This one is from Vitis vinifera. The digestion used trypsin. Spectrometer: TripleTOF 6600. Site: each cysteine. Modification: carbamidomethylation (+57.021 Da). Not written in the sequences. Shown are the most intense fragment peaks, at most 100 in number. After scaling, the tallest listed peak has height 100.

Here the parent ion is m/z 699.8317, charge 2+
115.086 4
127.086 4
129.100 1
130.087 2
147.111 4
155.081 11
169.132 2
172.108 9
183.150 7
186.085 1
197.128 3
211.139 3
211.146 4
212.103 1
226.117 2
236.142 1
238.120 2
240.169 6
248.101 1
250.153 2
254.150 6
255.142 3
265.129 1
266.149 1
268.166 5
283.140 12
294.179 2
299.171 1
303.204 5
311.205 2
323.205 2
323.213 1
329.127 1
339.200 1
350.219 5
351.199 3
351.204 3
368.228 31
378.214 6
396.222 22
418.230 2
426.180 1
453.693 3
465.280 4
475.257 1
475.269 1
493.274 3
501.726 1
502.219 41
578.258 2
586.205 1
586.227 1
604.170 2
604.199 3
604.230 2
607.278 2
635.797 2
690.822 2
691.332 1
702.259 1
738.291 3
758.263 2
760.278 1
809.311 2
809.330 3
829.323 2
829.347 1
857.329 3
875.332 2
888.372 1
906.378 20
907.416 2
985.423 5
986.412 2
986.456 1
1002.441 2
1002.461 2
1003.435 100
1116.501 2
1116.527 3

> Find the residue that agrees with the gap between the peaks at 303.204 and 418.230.
Taking the difference yields 115.026, in agreement with asparagine (N) with deamidation, residue mass 115.027.

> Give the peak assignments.
ion	m/z
y_1	147.111
y_3	303.204
y_4	418.230
y_5	578.258
y_6	738.291
y_7	809.330
y_8	906.378
y_8++	453.693
y_9	1003.435
y_9++	502.219
y_10	1116.527
y_11++	607.278
y_12++	635.797
b_3	186.085
b_4	283.140
b_5	396.222
b_6	493.274
y_1-H2O	129.100
y_1-NH3	130.087
y_9-NH3	986.412
b_4-H2O	265.129
b_5-H2O	378.214
b_6-H2O	475.269
a_4	255.142
a_5	368.228
a_6	465.280
precursor-H2O++	690.822
int GP-CO	127.086
int GP	155.081
int PL-CO	183.150
int PL	211.146
int AGP	226.117
int PPA	266.149
int GPL	268.166
int PAC	329.127
int AGPL	339.200
int PPAC	426.180
int PPACC	586.205
precursor-H2O++ M+1	691.332

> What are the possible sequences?
GAGPLPPACCN(deam)GVK, probability 99%